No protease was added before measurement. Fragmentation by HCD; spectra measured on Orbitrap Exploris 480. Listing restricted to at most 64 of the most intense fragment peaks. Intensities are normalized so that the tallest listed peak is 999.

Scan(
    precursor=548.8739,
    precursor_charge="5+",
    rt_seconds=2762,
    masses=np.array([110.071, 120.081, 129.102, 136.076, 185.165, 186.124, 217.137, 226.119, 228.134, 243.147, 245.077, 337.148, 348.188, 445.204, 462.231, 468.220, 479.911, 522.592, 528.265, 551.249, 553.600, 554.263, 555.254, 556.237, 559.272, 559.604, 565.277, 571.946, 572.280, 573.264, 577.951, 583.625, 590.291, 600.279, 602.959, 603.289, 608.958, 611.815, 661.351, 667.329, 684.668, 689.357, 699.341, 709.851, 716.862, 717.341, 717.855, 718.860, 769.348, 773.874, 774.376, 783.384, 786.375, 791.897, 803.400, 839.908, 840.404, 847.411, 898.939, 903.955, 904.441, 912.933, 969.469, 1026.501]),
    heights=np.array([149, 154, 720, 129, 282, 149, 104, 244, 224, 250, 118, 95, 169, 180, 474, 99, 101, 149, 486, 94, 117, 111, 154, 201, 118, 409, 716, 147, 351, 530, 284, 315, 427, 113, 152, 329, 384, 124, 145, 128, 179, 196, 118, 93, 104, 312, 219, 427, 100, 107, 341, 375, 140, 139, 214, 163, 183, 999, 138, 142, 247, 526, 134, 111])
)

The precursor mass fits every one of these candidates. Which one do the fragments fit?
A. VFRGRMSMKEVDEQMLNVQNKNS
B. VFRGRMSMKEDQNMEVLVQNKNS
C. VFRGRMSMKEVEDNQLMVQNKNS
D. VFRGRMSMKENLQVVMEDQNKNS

Candidate A: VFRGRMSMKEVDEQMLNVQNKNS.

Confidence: high
Fragment assignments:
m/z 847.411: b14²⁺
m/z 565.277: b14³⁺
m/z 573.264: y5-NH3
m/z 912.933: b15²⁺
m/z 462.231: y4
m/z 590.291: y5
m/z 718.860: b12²⁺
m/z 608.958: b15³⁺
m/z 783.384: b13²⁺
m/z 572.280: y5-H2O
m/z 774.376: b13-H2O²⁺
m/z 243.147: internal NK
m/z 228.134: internal LN
m/z 803.400: y7
m/z 689.357: y6
m/z 445.204: y4-NH3
m/z 684.668: b17³⁺
m/z 348.188: y3
m/z 120.081: immonium F
m/z 522.592: b13³⁺
m/z 661.351: b11²⁺
m/z 786.375: y7-NH3
m/z 969.469: b16²⁺
m/z 611.815: b10²⁺
m/z 245.077: internal DE
m/z 1026.501: b17²⁺
m/z 709.851: b12-H2O²⁺